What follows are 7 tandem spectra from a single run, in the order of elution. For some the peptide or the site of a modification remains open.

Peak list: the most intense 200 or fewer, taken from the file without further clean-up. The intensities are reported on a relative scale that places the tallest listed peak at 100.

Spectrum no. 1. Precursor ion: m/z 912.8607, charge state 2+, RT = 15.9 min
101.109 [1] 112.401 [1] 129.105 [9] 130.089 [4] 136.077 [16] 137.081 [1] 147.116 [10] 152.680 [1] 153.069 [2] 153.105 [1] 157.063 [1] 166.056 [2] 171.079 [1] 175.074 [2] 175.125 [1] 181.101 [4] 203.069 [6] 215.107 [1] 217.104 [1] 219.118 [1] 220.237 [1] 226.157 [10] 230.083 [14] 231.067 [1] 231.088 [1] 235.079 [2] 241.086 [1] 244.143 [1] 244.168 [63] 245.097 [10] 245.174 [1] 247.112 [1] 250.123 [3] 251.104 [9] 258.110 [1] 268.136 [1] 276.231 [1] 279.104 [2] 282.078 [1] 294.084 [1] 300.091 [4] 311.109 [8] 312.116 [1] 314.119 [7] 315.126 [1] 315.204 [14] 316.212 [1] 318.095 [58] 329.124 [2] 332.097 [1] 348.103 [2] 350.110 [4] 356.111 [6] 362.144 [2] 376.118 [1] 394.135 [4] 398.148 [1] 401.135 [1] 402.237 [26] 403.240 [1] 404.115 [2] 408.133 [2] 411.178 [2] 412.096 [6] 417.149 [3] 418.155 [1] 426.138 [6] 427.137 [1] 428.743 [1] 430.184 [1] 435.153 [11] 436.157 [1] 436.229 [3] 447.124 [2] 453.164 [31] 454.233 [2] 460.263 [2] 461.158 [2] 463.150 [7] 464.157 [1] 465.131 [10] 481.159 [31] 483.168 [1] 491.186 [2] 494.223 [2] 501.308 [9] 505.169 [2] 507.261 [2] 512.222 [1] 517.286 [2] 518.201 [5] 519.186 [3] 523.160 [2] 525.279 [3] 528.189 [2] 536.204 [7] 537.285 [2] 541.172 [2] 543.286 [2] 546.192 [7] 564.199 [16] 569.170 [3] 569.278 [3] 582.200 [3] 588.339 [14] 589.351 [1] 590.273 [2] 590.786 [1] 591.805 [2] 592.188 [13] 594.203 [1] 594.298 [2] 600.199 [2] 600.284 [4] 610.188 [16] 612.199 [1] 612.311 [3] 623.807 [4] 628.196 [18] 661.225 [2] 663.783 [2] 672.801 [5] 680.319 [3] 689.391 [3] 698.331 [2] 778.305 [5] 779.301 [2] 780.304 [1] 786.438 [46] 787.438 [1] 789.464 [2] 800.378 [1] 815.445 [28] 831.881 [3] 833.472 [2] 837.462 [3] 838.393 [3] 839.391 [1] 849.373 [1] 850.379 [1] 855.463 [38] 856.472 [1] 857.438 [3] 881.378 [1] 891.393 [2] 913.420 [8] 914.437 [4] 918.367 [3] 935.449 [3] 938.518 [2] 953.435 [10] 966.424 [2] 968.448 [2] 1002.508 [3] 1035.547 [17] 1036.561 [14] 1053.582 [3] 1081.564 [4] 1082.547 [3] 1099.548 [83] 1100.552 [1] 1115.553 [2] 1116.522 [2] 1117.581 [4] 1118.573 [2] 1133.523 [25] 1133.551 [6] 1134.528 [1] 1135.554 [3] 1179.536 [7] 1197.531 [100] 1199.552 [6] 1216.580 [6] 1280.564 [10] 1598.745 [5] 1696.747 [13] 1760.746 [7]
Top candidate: SDDYM(+15.99)PM(+15.99)S(+79.97)PTSVSAPK
Probability correct: 99%
Mods: oxidation on M5, oxidation on M7 and phosphorylation on S8
Matched intensity: 60%
Residues the ladder does not order: S1-D2, P6-M7
Assigned peaks: 101.109 immonium K, 129.105 y1-H2O, 130.089 y1-NH3, 136.077 immonium Y, 137.081 immonium Y isotope, 147.116 y1, 175.074 a2, 203.069 b2, 226.157 y2-H2O, 244.168 y2, 245.097 int M(+15.99)P, 245.174 y2 isotope, 311.109 int YM(+15.99), 315.204 y3, 318.095 b3, 402.237 y4, 403.240 y4 isotope, 412.096 int PM(+15.99)S(+79.97), 426.138 int DYM(+15.99), 427.137 int DYM(+15.99) isotope, 453.164 a4, 463.150 b4-H2O, 464.157 b4-H2O isotope, 481.159 b4, 501.308 y5, 564.199 b5-CH4SO, 588.339 y6, 600.199 a5, 610.188 b5-H2O, 628.196 b5, 663.783 y12-H2O^2, 689.391 y7, 786.438 y8, 787.438 y8 isotope, 855.463 y9-H3PO4, 856.472 y9-H3PO4 isotope, 953.435 y9, 1002.508 y10-H3PO4, 1099.548 y11-H3PO4, 1100.552 y11-H3PO4 isotope, 1197.531 y11, 1280.564 y12-CH4SO

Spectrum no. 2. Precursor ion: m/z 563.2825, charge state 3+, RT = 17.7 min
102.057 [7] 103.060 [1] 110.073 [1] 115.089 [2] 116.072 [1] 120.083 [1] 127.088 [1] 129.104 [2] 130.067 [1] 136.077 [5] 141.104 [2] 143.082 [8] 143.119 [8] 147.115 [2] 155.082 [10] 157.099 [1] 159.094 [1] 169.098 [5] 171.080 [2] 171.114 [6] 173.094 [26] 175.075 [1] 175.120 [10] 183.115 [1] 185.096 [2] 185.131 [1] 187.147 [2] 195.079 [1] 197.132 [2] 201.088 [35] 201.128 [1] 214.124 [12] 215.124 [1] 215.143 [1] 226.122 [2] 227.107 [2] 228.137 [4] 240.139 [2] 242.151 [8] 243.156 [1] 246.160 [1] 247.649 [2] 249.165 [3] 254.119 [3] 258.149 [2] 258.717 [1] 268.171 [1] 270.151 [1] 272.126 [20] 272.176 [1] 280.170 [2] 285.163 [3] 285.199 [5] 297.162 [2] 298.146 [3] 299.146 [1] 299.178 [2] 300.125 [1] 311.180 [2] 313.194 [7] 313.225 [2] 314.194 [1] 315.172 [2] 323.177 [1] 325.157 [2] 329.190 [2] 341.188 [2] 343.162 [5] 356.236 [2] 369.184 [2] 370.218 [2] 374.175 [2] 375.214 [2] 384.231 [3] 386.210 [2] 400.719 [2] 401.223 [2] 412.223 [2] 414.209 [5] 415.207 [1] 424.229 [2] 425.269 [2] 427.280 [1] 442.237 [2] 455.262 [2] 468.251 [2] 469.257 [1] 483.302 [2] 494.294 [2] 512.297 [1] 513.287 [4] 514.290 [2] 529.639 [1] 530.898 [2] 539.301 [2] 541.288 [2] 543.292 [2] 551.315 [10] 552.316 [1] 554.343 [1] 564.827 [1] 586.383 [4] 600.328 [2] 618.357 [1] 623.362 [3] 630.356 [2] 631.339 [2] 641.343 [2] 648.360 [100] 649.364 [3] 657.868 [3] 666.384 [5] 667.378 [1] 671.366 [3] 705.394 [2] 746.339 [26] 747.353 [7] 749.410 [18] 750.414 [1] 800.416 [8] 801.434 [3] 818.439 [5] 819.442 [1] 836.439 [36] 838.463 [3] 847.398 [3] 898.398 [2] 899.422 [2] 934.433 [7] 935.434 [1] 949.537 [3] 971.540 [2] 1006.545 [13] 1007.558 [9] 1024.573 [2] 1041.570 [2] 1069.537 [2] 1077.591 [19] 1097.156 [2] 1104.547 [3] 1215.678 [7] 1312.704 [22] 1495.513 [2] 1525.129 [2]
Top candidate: AEAAAVAGLSTPGS(+79.97)LHR
Probability correct: 99%
Mods: phosphorylation on S14
Matched intensity: 61%
Residues the ladder does not order: A1-E2, V6-L9, P12-S14, L15-H16
Assigned peaks: 102.057 immonium E, 103.060 immonium E isotope, 110.073 immonium H, 115.089 int AA-CO, 127.088 int PG-CO, 143.082 int AA, 143.119 int AV-CO, 155.082 int PG, 171.114 int AV, 173.094 a2, 175.120 y1, 201.088 b2, 228.137 int VAG, 242.151 int AAV, 243.156 int AAV isotope, 247.649 y4-H3PO4^2, 254.119 b3-H2O, 272.126 b3, 325.157 b4-H2O, 343.162 b4, 375.214 y7-H3PO4^2, 414.209 b5, 425.269 y3, 494.294 y4-H3PO4, 539.301 y11-H3PO4^2, 551.315 y5-H3PO4, 552.316 y5-H3PO4 isotope, 648.360 y6-H3PO4, 649.364 y6-H3PO4 isotope, 746.339 y6, 749.410 y7-H3PO4, 750.414 y7-H3PO4 isotope, 836.439 y8-H3PO4, 847.398 y7, 934.433 y8, 935.434 y8 isotope, 949.537 y9-H3PO4, 1006.545 y10-H3PO4, 1077.591 y11-H3PO4

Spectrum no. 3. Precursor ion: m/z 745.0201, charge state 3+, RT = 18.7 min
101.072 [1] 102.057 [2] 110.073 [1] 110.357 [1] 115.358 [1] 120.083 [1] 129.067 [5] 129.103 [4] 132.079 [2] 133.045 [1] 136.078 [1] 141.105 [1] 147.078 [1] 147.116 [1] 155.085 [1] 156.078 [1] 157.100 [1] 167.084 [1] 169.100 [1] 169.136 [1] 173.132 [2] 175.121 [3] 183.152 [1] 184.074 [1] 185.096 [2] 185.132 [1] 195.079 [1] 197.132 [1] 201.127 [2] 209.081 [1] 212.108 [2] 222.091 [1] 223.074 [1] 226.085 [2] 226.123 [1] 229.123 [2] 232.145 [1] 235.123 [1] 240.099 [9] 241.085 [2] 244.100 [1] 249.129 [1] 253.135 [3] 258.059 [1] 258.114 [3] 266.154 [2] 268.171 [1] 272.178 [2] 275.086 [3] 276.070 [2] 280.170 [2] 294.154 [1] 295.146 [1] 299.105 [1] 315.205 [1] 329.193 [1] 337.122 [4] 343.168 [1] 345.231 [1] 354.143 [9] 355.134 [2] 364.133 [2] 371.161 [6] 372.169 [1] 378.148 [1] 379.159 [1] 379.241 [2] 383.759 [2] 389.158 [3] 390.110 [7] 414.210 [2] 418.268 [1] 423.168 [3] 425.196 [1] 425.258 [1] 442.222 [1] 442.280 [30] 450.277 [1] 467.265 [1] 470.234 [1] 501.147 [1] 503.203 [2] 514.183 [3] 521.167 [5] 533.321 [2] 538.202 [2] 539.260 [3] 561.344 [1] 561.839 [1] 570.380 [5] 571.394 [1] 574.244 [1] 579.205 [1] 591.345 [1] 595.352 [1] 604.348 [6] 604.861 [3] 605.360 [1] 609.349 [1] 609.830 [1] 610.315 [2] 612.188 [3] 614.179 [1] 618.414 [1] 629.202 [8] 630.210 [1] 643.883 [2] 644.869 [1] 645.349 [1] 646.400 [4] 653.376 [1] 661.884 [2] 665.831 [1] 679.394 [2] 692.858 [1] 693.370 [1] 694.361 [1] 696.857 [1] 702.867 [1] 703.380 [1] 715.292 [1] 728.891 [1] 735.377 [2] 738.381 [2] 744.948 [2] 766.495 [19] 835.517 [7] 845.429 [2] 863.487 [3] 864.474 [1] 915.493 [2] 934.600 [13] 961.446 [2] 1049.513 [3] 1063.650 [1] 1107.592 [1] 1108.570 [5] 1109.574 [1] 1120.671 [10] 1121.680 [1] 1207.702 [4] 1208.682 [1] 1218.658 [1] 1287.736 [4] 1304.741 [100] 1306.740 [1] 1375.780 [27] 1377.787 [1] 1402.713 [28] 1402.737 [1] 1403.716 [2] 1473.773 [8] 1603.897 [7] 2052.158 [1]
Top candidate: EQNC(+57.02)DLAPSGEVS(+79.97)PVKPLGR
Probability correct: 99%
Mods: carbamidomethylation on C4 and phosphorylation on S13
Matched intensity: 68%
Residues the ladder does not order: E1-Q2, N3-L6, P8-S9, G10-S13, P14-V15
Assigned peaks: 101.072 immonium Q, 102.057 a1, 133.045 immonium C(cam), 141.105 int AP-CO, 157.100 int PS-CO, 167.084 int PS-H2O, 169.100 int AP, 169.136 int PV-CO, 175.121 y1, 185.096 int PS, 185.132 int LA, 197.132 int PV, 232.145 y2, 240.099 b2-H2O, 241.085 b2-NH3, 258.114 b2, 345.231 y3, 354.143 b3-H2O, 355.134 b3-NH3, 364.133 int VS(+79.97)P, 371.161 int PSGE, 383.759 y7^2, 390.110 int NC(+57.02)D, 418.268 y8-H3PO4^2, 425.258 y4-NH3, 442.280 y4, 514.183 b4-H2O, 570.380 y5, 604.348 y12-H3PO4^2, 609.830 y11^2, 629.202 b5-H2O, 630.210 b5-H2O isotope, 692.858 y13-H2O^2, 766.495 y7, 835.517 y8-H3PO4, 915.493 y8-H2O, 934.600 y9-H3PO4, 1063.650 y10-H3PO4, 1120.671 y11-H3PO4, 1121.680 y11-H3PO4 isotope, 1207.702 y12-H3PO4, 1218.658 y11, 1304.741 y13-H3PO4, 1375.780 y14-H3PO4, 1402.713 y13, 1403.716 y13 isotope, 1473.773 y14, 1603.897 y16-H3PO4

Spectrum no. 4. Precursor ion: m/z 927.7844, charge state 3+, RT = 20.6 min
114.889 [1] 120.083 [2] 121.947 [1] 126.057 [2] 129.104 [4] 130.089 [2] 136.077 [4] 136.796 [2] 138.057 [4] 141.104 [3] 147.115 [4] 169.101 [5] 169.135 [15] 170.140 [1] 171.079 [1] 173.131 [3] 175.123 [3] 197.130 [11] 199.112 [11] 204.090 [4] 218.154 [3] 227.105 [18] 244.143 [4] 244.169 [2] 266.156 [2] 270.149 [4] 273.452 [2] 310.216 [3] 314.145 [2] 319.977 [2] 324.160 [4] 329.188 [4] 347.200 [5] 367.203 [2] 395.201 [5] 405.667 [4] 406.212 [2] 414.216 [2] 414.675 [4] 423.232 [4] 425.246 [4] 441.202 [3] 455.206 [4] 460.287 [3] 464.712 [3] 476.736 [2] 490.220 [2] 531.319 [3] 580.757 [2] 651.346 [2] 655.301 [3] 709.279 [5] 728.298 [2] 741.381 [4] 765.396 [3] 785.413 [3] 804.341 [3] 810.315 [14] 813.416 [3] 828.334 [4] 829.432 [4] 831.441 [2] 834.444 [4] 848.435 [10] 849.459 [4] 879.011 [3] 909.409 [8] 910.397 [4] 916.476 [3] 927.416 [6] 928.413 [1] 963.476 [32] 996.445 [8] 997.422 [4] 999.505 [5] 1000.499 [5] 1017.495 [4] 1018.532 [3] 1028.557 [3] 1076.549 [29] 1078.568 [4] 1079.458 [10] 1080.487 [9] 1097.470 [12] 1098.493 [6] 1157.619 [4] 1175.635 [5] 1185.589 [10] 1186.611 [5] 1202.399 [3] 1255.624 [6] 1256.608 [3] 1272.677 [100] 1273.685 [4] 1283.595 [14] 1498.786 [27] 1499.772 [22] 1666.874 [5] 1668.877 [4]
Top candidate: RSS(+79.97)TSQTVSTPAPEPVIDSTEAIEAK
Probability correct: 40%
Competing matches: RSSTS(+79.97)QTVSTPAPEPVIDSTEAIEAK (25%); RSST(+79.97)SQTVSTPAPEPVIDSTEAIEAK (20%); RS(+79.97)STSQTVSTPAPEPVIDSTEAIEAK (5%)
Assigned peaks (best match): 129.104 y1-H2O, 130.089 y1-NH3, 141.104 int PA-CO, 147.115 y1, 169.101 int PA, 169.135 int PV-CO, 170.140 int PV-CO isotope, 197.130 int PV, 199.112 int TP, 218.154 y2, 227.105 int PE, 244.143 b2, 266.156 y5^2, 270.149 int TPA, 310.216 int PVI, 324.160 int PEP, 329.188 y3-H2O, 347.200 y3, 367.203 int TPAP, 405.667 b7-H2O^2, 414.216 b4-H3PO4, 414.675 b7^2, 423.232 int PEPV, 425.246 int PVID, 455.206 b8-H2O^2, 460.287 y4, 531.319 y5, 651.346 int PEPVID, 709.279 b6-H2O, 741.381 y14-NH3^2, 785.413 y15^2, 810.315 b7-H2O, 828.334 b7, 829.432 b8-H3PO4, 848.435 y8, 909.409 b8-H2O, 916.476 b9-H3PO4, 963.476 y9, 996.445 b9-H2O, 997.422 b9-NH3, 1017.495 b10-H3PO4, 1076.549 y10, 1097.470 b10-H2O, 1157.619 y11-H2O, 1175.635 y11, 1185.589 b12-H3PO4, 1272.677 y12, 1273.685 y12 isotope, 1283.595 b12, 1498.786 y14, 1666.874 y16

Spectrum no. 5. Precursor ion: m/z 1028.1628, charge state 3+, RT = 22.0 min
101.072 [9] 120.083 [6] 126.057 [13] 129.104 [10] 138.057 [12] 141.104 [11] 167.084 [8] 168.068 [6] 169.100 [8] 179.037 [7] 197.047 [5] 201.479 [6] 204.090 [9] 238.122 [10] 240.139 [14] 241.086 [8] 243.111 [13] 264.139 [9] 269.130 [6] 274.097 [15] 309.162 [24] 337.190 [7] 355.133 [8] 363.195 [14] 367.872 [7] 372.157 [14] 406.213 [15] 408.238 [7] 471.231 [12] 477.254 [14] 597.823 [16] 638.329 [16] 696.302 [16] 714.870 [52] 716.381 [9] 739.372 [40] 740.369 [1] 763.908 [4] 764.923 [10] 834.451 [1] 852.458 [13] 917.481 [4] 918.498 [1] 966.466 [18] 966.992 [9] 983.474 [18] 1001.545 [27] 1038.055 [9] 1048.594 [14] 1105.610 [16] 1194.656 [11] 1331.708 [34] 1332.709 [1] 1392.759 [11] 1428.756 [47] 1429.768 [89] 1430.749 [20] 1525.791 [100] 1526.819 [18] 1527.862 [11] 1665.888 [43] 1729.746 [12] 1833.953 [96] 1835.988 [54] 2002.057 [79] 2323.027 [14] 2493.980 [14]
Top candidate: GGQEVGNAAQAPAPAAS(+79.97)PPPEGPVLTFQSEK
Probability correct: 90%
Mods: phosphorylation on S17
Matched intensity: 61%
Residues the ladder does not order: G1-Q3, G6-A11, P12-A13, P14-S17, P20-E21, P23-V24, F27-Q28, S29-K31
Assigned peaks: 101.072 immonium Q, 120.083 immonium F, 129.104 y1-H2O, 141.104 int AP-CO, 169.100 int AP, 240.139 int APA, 243.111 b3, 337.190 int APAP, 355.133 b4-NH3, 363.195 y3, 372.157 b4, 471.231 b5, 638.329 y5, 696.302 b8-NH3, 714.870 y13^2, 739.372 y6, 740.369 y6 isotope, 834.451 y7-H2O, 852.458 y7, 917.481 y18-H3PO4^2, 966.466 y18^2, 983.474 b11, 1001.545 y20-H3PO4^2, 1048.594 y9, 1105.610 y10, 1331.708 y12, 1332.709 y12 isotope, 1428.756 y13, 1525.791 y14, 1665.888 y16-H3PO4, 1833.953 y18-H3PO4, 2002.057 y20-H3PO4

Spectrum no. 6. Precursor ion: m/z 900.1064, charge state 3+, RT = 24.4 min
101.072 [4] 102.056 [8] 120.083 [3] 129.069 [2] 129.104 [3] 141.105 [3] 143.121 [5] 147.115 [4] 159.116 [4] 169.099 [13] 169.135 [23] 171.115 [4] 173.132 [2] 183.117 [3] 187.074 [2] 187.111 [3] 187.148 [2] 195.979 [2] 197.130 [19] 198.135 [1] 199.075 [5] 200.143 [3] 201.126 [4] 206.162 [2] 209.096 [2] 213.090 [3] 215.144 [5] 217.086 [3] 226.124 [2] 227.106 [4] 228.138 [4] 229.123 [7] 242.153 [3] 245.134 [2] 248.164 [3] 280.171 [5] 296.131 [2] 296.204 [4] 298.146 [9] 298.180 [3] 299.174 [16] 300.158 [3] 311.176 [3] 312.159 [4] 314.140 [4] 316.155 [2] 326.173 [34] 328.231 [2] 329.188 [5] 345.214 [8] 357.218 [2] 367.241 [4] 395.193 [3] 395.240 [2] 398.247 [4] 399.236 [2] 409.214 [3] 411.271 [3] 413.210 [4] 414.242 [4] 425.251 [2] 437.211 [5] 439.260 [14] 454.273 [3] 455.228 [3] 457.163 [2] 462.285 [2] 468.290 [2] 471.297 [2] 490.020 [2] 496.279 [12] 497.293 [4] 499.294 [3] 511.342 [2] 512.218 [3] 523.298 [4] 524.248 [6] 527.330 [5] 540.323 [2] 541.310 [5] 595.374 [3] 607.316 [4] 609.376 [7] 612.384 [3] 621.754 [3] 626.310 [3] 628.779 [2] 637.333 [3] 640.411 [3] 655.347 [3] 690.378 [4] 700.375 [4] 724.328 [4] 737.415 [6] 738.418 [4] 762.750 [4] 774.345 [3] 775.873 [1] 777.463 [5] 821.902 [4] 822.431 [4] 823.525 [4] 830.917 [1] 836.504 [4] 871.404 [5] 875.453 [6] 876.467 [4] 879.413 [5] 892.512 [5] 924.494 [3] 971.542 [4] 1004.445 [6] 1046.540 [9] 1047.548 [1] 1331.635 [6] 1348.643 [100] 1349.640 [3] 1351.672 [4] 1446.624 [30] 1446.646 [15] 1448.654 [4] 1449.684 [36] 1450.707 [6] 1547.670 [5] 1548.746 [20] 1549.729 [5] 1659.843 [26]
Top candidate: VSEPVEIGIQVTPDEDDHLLS(+79.97)PTK
Probability correct: 99%
Mods: phosphorylation on S21
Matched intensity: 52%
Residues the ladder does not order: V1-S2, V5-I9, Q10-V11, P13-D17, H18-L20
Assigned peaks: 101.072 immonium Q, 102.056 immonium E, 129.104 y1-H2O, 147.115 y1, 159.116 a2, 169.099 b2-H2O, 187.111 b2, 248.164 y2, 280.171 int VTP-H2O, 298.146 b3-H2O, 298.180 int VTP, 299.174 int GIQ, 300.158 int EIG, 311.176 int QVT-H2O, 314.140 int SEP, 316.155 b3, 326.173 int EPV, 329.188 int QVT, 345.214 y3, 395.193 b4-H2O, 398.247 int GIQV, 413.210 b4, 414.242 y4-H3PO4, 439.260 int PVEI, 457.163 int PDED, 512.218 y4, 527.330 y5-H3PO4, 626.310 y11-H3PO4^2, 640.411 y6-H3PO4, 774.345 y13^2, 777.463 y7-H3PO4, 875.453 y7, 879.413 y15-NH3^2, 892.512 y8-H3PO4, 924.494 b9, 1348.643 y12-H3PO4, 1349.640 y12-H3PO4 isotope, 1446.624 y12, 1449.684 y13-H3PO4, 1547.670 y13, 1548.746 y14-H3PO4

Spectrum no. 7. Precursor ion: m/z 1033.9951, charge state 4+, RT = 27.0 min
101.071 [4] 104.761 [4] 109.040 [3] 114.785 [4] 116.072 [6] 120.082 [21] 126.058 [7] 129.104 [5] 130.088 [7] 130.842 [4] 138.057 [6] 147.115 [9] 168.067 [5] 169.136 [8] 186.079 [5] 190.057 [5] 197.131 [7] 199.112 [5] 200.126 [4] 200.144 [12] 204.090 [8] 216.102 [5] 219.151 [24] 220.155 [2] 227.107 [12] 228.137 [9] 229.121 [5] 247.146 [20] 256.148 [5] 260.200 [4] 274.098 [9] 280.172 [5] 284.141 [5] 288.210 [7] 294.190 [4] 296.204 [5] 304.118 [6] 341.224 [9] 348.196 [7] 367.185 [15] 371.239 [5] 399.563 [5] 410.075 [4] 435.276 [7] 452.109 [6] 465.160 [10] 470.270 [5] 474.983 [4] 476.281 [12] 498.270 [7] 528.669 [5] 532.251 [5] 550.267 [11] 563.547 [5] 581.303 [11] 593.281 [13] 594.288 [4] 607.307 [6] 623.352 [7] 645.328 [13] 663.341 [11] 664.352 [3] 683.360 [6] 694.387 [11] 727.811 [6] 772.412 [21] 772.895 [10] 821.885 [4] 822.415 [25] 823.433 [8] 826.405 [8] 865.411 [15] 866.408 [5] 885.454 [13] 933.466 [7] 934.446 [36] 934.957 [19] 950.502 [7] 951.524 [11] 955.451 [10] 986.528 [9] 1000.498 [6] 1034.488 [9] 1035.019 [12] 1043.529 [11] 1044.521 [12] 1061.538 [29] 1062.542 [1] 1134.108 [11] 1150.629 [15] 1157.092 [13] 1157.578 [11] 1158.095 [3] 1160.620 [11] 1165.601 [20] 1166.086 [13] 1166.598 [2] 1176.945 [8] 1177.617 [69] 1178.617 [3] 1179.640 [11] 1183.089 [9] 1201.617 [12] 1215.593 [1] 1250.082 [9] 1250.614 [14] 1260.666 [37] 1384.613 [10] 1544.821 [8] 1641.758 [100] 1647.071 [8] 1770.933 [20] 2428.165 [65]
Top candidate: VFTSDISDPVVASTSQAPGM(+15.99)NLSHSAS(+79.97)SLSLQQAFSELK
Probability correct: 25%
Competing matches: VFTSDISDPVVASTSQAPGM(+15.99)NLSHS(+79.97)ASSLSLQQAFSELK (25%); VFTSDISDPVVASTSQAPGM(+15.99)NLSHSASS(+79.97)LSLQQAFSELK (20%); VFTSDISDPVVASTSQAPGM(+15.99)NLS(+79.97)HSASSLSLQQAFSELK (20%)
Assigned peaks (best match): 101.071 immonium Q, 120.082 immonium F, 129.104 y1-H2O, 130.088 y1-NH3, 147.115 y1, 219.151 a2, 220.155 a2 isotope, 247.146 b2, 260.200 y2, 296.204 int PVV, 304.118 int TSD, 348.196 b3, 371.239 y3-H2O, 476.281 y4, 532.251 b5-H2O, 550.267 b5, 623.352 y5, 645.328 b6-H2O, 663.341 b6, 694.387 y6, 865.411 b8, 866.408 b8 isotope, 933.466 y8-NH3, 950.502 y8, 1043.529 b10-H2O, 1061.538 b10, 1062.542 b10 isotope, 1150.629 y10, 1157.578 y33^3, 1160.620 b11, 1165.601 y22-H3PO4^2, 1250.082 y23^2, 2428.165 y22

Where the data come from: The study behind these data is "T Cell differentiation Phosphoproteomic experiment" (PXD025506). The sample under study is from Mus musculus. Recorded for this sample: strain: D10.G4.1 T cell line; material: CD4+ T cells; time: 10 min; medium: RPMI 1640 with 10% fetal bovine serum and IL-2; extract: Fe-NTA phosphopeptide enrichment of tryptic digest. For digestion, trypsin was used. Data were collected on Q Exactive HF.